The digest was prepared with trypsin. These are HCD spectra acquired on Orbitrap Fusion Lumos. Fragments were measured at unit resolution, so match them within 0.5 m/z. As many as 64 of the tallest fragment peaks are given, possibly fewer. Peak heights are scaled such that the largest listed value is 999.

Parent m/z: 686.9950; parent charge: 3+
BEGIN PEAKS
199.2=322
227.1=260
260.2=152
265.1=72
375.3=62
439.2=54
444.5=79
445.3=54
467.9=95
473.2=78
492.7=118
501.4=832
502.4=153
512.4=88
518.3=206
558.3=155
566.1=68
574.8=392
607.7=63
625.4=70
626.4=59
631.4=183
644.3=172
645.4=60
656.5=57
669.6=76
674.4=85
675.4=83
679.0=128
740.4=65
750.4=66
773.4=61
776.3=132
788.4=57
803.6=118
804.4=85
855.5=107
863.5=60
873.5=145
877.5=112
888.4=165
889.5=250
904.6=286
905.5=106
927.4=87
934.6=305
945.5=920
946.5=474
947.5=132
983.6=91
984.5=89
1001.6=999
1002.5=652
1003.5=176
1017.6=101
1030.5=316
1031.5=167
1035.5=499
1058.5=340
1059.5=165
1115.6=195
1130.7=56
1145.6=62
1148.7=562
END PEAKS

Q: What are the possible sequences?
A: ERGWDEDGIPTEERLEK
Match probability: 99%

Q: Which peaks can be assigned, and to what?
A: [(1001.6, "y8"), (945.5, "b8"), (501.4, "y8(2+)"), (1002.5, "y8+i"), (946.5, "b8+i"), (1058.5, "b9"), (904.6, "y7"), (644.3, "b5"), (1059.5, "b9+i"), (888.4, "b7"), (803.6, "y6"), (905.5, "y7+i"), (983.6, "y8-H2O"), (512.4, "b4-NH3"), (927.4, "b8-H2O"), (674.4, "y5"), (473.2, "b8(2+)"), (265.1, "b4(2+)"), (773.4, "b6"), (645.4, "b5+i"), (656.5, "y5-H2O")]